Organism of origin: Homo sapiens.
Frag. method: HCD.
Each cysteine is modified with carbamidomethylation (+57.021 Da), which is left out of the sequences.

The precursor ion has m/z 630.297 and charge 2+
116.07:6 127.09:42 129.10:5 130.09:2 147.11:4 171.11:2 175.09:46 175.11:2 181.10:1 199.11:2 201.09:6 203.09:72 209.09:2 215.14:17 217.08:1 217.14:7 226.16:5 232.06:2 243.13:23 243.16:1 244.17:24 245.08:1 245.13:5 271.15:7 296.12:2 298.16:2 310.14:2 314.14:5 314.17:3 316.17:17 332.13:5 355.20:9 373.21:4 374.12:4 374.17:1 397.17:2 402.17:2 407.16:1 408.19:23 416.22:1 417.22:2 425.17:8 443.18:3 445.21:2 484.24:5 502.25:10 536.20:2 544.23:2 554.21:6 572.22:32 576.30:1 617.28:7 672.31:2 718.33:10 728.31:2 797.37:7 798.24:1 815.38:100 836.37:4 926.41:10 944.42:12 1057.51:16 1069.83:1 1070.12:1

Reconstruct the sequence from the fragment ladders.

From precursor m/z 630.297 and charge 2+, the neutral mass comes to 1258.579 Da.

With water plus a proton (19.018) as the starting point, the y ladder from the C-terminus reads:
y1 147.11: +128.09 = K
y2 244.17: +97.06 = P
y3 373.21: +129.04 = E
y4 502.25: +129.04 = E
y5 617.28: +115.03 = D
y6 718.33: +101.05 = T
y7 815.38: +97.05 = P
y8 944.42: +129.04 = E
y9 1057.51: +113.09 = L/I
Gap from the last y ion to MH+: 202.08 = a gap that may be A + M, or D + S, or T + T (this step gives no order)

Start at 1.007 (a proton) and follow the b series from the N-terminus:
b2 203.09: +202.08 = a gap that may be A + M, or T + T (this step gives no order)
b3 316.17: +113.08 = L/I
b4 445.21: +129.04 = E

Result: (202.08 Da)LEPTDEEPK, incomplete where a mass is shown. Leu and Ile weigh the same, so both are written L.

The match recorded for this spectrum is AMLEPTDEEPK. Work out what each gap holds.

202.08 Da is AM, whose residues add up to 202.078.
Peptide mass: 1258.575 Da (calculated).

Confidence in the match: firm
Annotated peaks: 147.11 (y1), 244.17 (y2), 373.21 (y3), 502.25 (y4), 617.28 (y5), 718.33 (y6), 815.38 (y7), 408.19 (y7^2+), 944.42 (y8), 1057.51 (y9), 203.09 (b2), 316.17 (b3), 445.21 (b4), 129.10 (y1-18), 130.09 (y1-17), 226.16 (y2-18), 355.20 (y3-18), 484.24 (y4-18), 797.37 (y7-18), 926.41 (y8-18), 298.16 (b3-18), 175.09 (a2), 417.22 (a4), 171.11 (internal PT-28), 181.10 (internal PT-18), 199.11 (internal PT), 215.14 (internal LE-28), 217.08 (internal TD), 217.14 (internal ML-28), 243.13 (internal LE), 245.08 (internal DE), 245.13 (internal ML), 296.12 (internal PTD-18), 314.14 (internal PTD), 374.12 (internal DEE), 443.18 (internal EPTD), 572.22 (internal PTDEE)